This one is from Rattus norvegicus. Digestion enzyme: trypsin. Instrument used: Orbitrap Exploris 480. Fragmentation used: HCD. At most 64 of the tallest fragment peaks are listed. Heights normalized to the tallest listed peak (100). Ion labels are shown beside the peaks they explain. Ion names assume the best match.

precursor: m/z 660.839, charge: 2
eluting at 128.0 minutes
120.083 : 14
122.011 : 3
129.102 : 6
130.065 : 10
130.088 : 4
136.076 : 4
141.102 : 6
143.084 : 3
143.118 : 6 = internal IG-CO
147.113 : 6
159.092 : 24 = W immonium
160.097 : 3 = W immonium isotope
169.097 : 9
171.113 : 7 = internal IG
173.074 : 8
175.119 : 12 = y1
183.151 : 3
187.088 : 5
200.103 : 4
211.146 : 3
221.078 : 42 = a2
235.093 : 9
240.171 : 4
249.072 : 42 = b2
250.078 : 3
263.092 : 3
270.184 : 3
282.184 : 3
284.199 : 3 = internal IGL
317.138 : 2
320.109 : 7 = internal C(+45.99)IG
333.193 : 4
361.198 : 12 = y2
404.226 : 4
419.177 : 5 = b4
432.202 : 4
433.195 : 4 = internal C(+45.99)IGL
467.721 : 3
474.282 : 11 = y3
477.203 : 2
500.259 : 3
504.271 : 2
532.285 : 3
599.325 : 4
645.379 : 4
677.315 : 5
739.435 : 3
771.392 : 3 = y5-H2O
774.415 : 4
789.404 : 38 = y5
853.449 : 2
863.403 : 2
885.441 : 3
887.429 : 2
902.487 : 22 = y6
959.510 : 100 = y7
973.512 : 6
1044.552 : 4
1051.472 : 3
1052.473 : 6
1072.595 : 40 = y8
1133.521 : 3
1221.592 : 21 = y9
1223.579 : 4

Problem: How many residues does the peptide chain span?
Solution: Residue count: 10.

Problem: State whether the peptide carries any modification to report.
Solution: Yes. Present: methylthio (MMTS) blocking on C2.

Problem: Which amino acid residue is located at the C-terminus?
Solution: R = arginine.

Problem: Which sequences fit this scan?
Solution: VC(+45.99)IGLEWLWR - firm
Probably mixed in: TM(+15.99)LDSLWAAAQELQAWK/3 at m/z 660.00, with y1 147.113, y2 333.193, y3 404.226, b4 477.203, y4 532.285, b6 677.315, y6 774.415, y8 973.512, y9 1044.552